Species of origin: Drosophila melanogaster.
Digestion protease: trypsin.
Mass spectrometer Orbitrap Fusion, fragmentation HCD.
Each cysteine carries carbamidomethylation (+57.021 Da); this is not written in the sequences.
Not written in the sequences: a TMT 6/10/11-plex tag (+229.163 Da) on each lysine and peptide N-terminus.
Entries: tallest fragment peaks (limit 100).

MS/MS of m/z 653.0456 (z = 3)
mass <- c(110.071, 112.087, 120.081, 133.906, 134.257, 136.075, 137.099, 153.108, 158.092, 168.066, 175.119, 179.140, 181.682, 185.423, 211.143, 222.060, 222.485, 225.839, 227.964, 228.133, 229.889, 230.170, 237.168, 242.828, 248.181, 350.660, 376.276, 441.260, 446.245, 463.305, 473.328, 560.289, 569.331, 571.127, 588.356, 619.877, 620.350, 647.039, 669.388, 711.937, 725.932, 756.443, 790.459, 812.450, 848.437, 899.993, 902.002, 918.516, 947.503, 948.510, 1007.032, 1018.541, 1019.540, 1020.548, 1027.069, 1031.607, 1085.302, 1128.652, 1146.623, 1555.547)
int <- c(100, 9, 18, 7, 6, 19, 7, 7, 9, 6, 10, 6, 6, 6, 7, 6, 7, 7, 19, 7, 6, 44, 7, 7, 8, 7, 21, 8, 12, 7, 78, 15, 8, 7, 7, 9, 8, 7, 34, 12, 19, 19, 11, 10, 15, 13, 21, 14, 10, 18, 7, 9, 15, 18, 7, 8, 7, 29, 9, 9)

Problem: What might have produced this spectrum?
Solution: TDNIRPLQVALFQGR
Confidence: 99%
Next best: none in contention

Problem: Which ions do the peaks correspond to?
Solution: 175.119 y1 +R, 620.350 y5, 790.459 y7 +VA, 918.516 y8 +Q, 1031.607 y9 +L, 1128.652 y10 +P, 756.443 y13^2 +NIR, 446.245 b2 +TD, 560.289 b3 +N, 669.388 b10^2, 725.932 b11^2 +L, 158.092 y1-NH3, 812.450 b5-NH3, 647.039 parent-H2O^3, 112.087 imm(R-NH3), 120.081 imm(F), 230.170 cleaved tag

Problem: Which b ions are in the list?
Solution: b2, b3, b10 and b11.